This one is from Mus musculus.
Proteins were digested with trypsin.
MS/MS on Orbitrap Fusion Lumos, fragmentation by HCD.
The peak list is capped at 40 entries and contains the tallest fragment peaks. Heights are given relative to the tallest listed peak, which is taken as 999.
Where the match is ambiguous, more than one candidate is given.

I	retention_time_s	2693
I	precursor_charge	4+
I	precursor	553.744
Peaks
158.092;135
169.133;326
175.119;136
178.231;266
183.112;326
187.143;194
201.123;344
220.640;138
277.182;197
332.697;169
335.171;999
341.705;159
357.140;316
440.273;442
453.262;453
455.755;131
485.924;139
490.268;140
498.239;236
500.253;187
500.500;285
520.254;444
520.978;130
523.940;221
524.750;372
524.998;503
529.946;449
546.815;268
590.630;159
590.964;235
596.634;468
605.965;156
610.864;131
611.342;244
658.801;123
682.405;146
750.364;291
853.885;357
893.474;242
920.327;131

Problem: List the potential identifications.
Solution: EVS[Phospho]MDDHKLS[Phospho]LDELHRK
Confidence in the match: 99%

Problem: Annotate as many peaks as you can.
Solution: 440.273 is y3 | 201.123 is a2 | 546.815 is y9-H3PO4(2+) | 893.474 is y7-NH3 | 277.182 is y4(2+) | 332.697 is y5-H2O(2+) | 341.705 is y5(2+) | 682.405 is y5 | 490.268 is y8-H3PO4(2+) | 485.924 is y11(3+) | 220.640 is y3(2+) | 455.755 is y7(2+) | 610.864 is y10-H3PO4(2+)

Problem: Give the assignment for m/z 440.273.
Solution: The peak at m/z 440.273 belongs to y3, i.e. the last 3 residues (HRK), charge 1+.

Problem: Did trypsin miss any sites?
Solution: Cleavage did not occur after K8 and R16; the total is 2.